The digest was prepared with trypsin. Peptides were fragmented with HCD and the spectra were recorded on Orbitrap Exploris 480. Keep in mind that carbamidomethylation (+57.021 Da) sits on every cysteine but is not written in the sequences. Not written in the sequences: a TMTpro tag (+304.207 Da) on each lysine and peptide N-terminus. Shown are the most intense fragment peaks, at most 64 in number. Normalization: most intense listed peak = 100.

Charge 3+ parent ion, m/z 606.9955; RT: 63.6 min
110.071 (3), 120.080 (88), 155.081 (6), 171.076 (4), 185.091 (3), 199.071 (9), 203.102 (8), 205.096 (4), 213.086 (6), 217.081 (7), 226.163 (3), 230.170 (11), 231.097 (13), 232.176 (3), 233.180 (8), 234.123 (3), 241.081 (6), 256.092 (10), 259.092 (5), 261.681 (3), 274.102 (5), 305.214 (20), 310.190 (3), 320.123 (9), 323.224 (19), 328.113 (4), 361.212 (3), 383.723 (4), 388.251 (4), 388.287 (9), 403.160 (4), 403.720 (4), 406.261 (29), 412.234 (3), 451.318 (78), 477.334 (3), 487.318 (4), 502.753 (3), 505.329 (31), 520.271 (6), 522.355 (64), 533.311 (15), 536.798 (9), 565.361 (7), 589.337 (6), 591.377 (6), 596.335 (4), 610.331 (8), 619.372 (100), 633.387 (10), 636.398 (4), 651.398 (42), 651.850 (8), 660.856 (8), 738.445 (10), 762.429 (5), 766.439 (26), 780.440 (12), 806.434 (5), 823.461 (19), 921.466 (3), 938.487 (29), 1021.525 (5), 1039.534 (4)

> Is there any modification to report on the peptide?
No, nothing to report.

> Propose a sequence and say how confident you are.
TVNFGDTEEAK (confidence 0.99)

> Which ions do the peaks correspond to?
[(120.080, "immonium F"), (199.071, "internal DT-H2O"), (203.102, "internal TE-CO"), (205.096, "internal FG"), (213.086, "internal TE-H2O"), (217.081, "internal DT"), (226.163, "y1(2+)"), (231.097, "internal TE"), (241.081, "internal EE-H2O"), (256.092, "internal GDT-H2O"), (259.092, "internal EE"), (261.681, "y2(2+)"), (274.102, "internal GDT"), (305.214, "cleaved tag"), (320.123, "internal FGD"), (406.261, "b1"), (451.318, "y1"), (477.334, "a2"), (487.318, "b2-H2O"), (505.329, "b2"), (522.355, "y2"), (591.377, "a3"), (619.372, "b3"), (633.387, "y3-H2O"), (651.398, "y3"), (738.445, "a4"), (762.429, "y4-H2O"), (766.439, "b4"), (780.440, "y4"), (806.434, "b5-NH3"), (823.461, "b5"), (921.466, "b6-NH3"), (938.487, "b6"), (1021.525, "b7-H2O"), (1039.534, "b7")]

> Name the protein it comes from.
Alpha-1-antitrypsin (SERPINA1, P01009), residues 168 to 178.

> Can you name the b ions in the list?
b1, b2, b3, b4, b5, b6 and b7.

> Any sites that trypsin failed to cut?
No.